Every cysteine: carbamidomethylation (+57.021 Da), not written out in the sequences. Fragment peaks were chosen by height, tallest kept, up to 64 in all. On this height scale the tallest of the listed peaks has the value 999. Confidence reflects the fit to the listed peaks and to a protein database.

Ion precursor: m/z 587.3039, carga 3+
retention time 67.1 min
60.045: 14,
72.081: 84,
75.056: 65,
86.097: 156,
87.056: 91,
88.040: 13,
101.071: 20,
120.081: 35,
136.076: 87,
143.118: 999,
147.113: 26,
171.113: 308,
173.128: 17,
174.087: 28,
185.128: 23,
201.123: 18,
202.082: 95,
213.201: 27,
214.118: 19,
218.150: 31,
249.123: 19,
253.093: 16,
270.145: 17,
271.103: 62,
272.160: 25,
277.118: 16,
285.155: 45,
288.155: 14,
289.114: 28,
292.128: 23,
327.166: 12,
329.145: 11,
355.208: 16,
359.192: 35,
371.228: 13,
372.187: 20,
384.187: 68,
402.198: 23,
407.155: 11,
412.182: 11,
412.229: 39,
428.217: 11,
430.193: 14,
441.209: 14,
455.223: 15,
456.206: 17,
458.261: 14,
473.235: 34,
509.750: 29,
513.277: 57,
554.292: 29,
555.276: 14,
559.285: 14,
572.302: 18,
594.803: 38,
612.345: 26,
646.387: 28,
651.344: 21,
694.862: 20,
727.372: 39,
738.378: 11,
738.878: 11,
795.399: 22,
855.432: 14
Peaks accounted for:
60.045 → immonium S
72.081 → immonium V
86.097 → immonium L/I
87.056 → immonium N
88.040 → immonium D
101.071 → immonium Q
136.076 → immonium Y
143.118 → a2
147.113 → y1
171.113 → b2
174.087 → NS-CO internal
185.128 → IA internal
201.123 → y2-NH3
202.082 → NS internal
218.150 → y2
270.145 → SSI-H2O internal
271.103 → NSS-H2O internal
272.160 → SIA internal
285.155 → b3
288.155 → SSI internal
289.114 → NSS internal
292.128 → YQ internal
355.208 → y3
359.192 → SSIA internal
371.228 → SIAV internal
372.187 → b4
402.198 → INSS internal
407.155 → YQD internal
412.229 → y4
428.217 → y8²⁺
441.209 → b5-H2O
509.750 → y9²⁺
513.277 → y5
554.292 → b6-H2O
555.276 → b6-NH3
559.285 → y10²⁺
572.302 → b6
594.803 → y11²⁺
612.345 → y6
651.344 → y12²⁺
694.862 → y13²⁺
727.372 → y7
738.378 → y14²⁺
738.878 → y14²⁺ isotope
795.399 → y15²⁺
855.432 → y8
Peptide: GINSSIAVYQDVTGHAK
Chance of being right: 99%
PTMs: none | Mass error: -0.1 ppm | Matched intensity: 86% | Bond coverage: 15 of 16 | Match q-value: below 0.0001 | Protein: Ketol-acid reductoisomerase, mitochondrial (CNAG_05725, J9VP67) | Location: 214-230 | Neutral mass: 1758.890 Da | Order not shown by the fragments: G1-I2

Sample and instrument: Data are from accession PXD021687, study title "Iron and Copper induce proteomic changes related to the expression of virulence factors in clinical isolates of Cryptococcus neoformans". The sample was obtained from Cryptococcus neoformans VNI. Proteins were cut into peptides with trypsin. The mass spectrometer was Q Exactive HF.